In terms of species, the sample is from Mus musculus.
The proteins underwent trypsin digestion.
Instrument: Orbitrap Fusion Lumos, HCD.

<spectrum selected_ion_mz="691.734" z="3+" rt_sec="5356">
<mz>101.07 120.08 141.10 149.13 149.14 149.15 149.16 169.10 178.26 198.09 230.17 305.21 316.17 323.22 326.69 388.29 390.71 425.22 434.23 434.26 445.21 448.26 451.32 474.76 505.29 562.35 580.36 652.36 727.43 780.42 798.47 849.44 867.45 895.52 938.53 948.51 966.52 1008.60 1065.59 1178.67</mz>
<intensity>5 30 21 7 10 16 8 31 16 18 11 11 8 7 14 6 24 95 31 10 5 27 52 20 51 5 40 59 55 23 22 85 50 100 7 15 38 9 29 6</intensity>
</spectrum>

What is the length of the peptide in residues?
The peptide is 13 residues long.

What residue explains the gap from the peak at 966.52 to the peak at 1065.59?
The gap is 99.07, which matches valine (V), residue mass 99.07.

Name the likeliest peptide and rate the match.
[+304.2071]-EAFQSVVLPAFEK[+304.2071] [high]

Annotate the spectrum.
y5 895.52, b5-H2O 849.44, b3 652.36, y3 727.43, y1 451.32, b2 505.29, b5 867.45, y2 580.36, b6 966.52, PA internal 169.10, Imm-F 120.08, b7 1065.59, y5^2+ 448.26, b4 780.42, y4 798.47, PA-CO internal 141.10, b6-H2O 948.51, tag ion 305.21, b1 434.26, y6 1008.60, PAF internal 316.17, a6 938.53, b8 1178.67, PAFE internal 445.21, y2-H2O 562.35, Imm-Q 101.07